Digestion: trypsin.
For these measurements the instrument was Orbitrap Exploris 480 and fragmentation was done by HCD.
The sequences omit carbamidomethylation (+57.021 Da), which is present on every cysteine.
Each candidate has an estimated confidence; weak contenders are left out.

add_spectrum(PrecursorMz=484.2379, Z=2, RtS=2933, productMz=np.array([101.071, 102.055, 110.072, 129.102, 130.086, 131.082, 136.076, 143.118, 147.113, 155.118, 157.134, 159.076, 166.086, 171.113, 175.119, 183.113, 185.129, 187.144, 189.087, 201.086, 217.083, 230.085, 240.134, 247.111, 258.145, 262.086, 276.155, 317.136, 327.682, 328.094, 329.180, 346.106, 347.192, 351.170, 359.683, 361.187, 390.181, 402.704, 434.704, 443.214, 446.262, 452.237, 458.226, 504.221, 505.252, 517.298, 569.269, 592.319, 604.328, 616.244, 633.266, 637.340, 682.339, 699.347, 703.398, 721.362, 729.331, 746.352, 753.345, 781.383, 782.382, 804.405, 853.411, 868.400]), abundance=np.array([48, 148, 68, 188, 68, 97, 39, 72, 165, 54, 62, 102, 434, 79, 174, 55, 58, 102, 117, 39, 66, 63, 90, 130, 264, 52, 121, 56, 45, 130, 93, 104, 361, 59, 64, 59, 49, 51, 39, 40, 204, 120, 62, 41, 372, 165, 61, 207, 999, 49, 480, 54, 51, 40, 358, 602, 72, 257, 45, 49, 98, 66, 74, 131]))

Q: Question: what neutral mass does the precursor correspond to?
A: Applying (m/z − 1.00728) × 2 yields 966.461 Da.

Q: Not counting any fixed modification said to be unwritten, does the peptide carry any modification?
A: Reportable modification: yes; oxidation on M2.

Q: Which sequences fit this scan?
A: VM[Oxidation]EGNFVR
Probability correct: 99%

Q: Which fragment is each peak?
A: 175.119 is y1+ | 592.319 is y5+ | 721.362 is y6+ | 361.187 is y6++ | 868.400 is y7+ | 434.704 is y7++ | 247.111 is b2+ | 804.405 is y7-CH4SO+ | 402.704 is y7-CH4SO++ | 183.113 is b2-CH4SO+ | 452.237 is precursor-CH4SO++ | 102.055 is imm(E)
Probably mixed in: M[Oxidation]NKNELVSAVAEK, charge 3, m/z 483.58; its peaks: 147.113 is y1+ | 262.086 is b2+ | 276.155 is y2+ | 347.192 is y3+ | 390.181 is b3+ | 446.262 is y4+ | 504.221 is b4+ | 517.298 is y5+ | 604.328 is y6+ | 633.266 is b5+ | 703.398 is y7+ | 746.352 is b6+